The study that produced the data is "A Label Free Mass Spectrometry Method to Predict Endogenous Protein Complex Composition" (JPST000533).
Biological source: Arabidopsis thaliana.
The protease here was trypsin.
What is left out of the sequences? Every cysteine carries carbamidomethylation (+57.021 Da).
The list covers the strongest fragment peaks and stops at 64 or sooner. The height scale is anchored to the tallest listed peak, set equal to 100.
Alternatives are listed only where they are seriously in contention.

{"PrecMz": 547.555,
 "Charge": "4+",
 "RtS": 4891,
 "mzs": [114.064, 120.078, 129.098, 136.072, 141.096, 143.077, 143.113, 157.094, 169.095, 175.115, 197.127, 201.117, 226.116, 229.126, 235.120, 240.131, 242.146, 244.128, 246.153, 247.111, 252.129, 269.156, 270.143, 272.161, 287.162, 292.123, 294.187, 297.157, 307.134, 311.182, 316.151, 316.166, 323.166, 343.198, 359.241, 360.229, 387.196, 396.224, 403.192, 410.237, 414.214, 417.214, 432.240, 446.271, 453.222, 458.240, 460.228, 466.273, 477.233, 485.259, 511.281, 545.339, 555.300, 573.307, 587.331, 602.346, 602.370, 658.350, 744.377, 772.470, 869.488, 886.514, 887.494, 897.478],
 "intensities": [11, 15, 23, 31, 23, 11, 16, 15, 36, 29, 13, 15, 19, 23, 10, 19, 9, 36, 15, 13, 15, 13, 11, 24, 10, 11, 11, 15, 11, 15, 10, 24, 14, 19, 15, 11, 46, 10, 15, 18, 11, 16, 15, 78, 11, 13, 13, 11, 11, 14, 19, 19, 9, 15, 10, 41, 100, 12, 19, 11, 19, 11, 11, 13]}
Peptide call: AAVTPAFAPAYAGINGLGVSLAR (firm)
Modifications: none
Molecular formula: C100H159N27O28
Matched intensity: 41%
Bond coverage: 12 of 22
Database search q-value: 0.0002
Labelled peaks: immonium F = 120.078; y2-NH3 = 229.126; b3 = 242.146; int(GVS) = 244.128; y2 = 246.153; int(TPA) = 270.143; int(AVT) = 272.161; int(PAF) = 316.166; b4 = 343.198; y3 = 359.241; int(TPAF) = 417.214; y4 = 446.271; b6 = 511.281; y5 = 545.339; y6 = 602.370; b7 = 658.350; y8 = 772.470; y9-NH3 = 869.488; y9 = 886.514; b10 = 897.478